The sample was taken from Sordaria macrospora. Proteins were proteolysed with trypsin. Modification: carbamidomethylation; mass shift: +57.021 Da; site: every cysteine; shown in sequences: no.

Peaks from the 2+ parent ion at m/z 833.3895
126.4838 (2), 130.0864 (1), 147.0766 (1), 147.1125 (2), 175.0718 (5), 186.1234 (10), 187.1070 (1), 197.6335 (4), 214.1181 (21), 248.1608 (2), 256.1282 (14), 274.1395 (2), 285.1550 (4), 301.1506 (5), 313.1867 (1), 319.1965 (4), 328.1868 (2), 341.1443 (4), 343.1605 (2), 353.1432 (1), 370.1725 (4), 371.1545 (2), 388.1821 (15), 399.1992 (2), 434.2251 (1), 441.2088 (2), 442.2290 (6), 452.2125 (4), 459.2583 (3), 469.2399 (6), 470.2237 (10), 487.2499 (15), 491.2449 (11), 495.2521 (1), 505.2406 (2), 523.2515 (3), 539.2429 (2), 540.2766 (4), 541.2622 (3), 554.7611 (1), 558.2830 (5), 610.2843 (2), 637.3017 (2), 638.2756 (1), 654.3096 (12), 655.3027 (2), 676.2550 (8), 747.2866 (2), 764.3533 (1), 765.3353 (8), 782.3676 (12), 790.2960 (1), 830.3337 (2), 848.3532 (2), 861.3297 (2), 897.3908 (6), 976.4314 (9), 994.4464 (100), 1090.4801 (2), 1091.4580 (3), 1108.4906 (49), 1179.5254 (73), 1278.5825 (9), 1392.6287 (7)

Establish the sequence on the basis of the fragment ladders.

At charge 2+, a precursor m/z of 833.3895 gives a neutral mass of 1664.764 Da.

y series, reading in from the C-terminus, initial value water plus a proton (19.018):
y1 147.1125: +128.0947 = K
y2 248.1608: +101.0483 = T
y3 319.1965: +71.0357 = A
y4 434.2251: +115.0286 = D
y5 491.2449: +57.0198 = G
y6 654.3096: +163.0647 = Y
y7 782.3676: +128.0580 = Q
y8 897.3908: +115.0232 = D
y9 994.4464: +97.0556 = P
y10 1108.4906: +114.0442 = N
y11 1179.5254: +71.0348 = A
y12 1278.5825: +99.0571 = V
y13 1392.6287: +114.0462 = N
Spacing between the final y ion and MH+: 273.14 = a stretch of undetermined residues

b-ion ladder, read starting at the N-terminus, from a single proton (1.007):
b2 175.0718: +174.0645 = maybe S + S
b3 274.1395: +99.0677 = V
b4 388.1821: +114.0426 = N
b5 487.2499: +99.0678 = V
b6 558.2830: +71.0331 = A

Sequence with mass gaps: {174.0645}VNVANPDQYGDATK.

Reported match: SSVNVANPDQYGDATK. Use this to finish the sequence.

174.0645 Da is SS, whose residues add up to 174.064.
Peptide mass: 1664.764 Da (calculated).

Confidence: very strong
Assignments: 130.09 = y1-NH3, 147.08 = a2, 147.11 = y1, 175.07 = b2, 186.12 = int(VN-CO), 187.11 = int(SV), 214.12 = int(VN), 248.16 = y2, 256.13 = b3-H2O, 274.14 = b3, 285.16 = int(NVA), 301.15 = int(SVN), 313.19 = int(VNV), 319.20 = y3, 341.14 = int(PDQ), 370.17 = b4-H2O, 371.15 = b4-NH3, 388.18 = b4, 399.20 = int(NVAN), 434.23 = y4, 459.26 = a5, 469.24 = b5-H2O, 470.22 = b5-NH3, 487.25 = b5, 491.24 = y5, 540.28 = b6-H2O, 541.26 = b6-NH3, 558.28 = b6, 654.31 = y6, 655.30 = b7-NH3, 676.26 = int(PDQYGD), 764.35 = y7-H2O, 765.34 = y7-NH3, 782.37 = y7, 897.39 = y8, 976.43 = y9-H2O, 994.45 = y9, 1090.48 = y10-H2O, 1091.46 = y10-NH3, 1108.49 = y10, 1179.53 = y11, 1278.58 = y12, 1392.63 = y13